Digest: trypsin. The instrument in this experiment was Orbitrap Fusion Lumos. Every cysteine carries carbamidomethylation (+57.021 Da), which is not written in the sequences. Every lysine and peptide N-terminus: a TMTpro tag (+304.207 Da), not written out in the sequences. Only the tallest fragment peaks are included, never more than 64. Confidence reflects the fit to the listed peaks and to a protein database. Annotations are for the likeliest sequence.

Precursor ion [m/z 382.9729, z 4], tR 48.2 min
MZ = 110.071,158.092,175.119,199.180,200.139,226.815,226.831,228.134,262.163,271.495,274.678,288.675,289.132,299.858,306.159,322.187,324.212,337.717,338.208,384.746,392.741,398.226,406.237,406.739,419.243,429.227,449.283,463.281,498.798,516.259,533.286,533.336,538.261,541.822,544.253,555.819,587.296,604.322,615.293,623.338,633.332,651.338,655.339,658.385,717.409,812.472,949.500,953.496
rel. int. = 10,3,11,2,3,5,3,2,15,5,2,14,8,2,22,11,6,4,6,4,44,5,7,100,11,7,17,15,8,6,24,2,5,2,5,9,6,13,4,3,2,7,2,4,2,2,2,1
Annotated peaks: immonium H 110.071, y1-NH3 158.092, y1 175.119, int(NI-CO) 200.139, int(NI) 228.134, b4+++ 271.495, b2++ 288.675, y2-NH3 289.132, y2 306.159, int(HLA) 322.187, b3++ 338.208, b4-NH3++ 398.226, b4++ 406.739, y3 419.243, b5++ 463.281, b6++ 498.798, y4-NH3 516.259, y4 533.286, b7++ 555.819, y5-NH3 587.296, y5 604.322, b3-NH3 658.385, y6 717.409, b4 812.472
Assignment: DRVHLANIMR (very high)
Molecular formula: C59[13C]7H114N20[15N]2O17S
Share of listed intensity explained: 66%
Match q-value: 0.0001
Precursor neutral mass: 1527.862 Da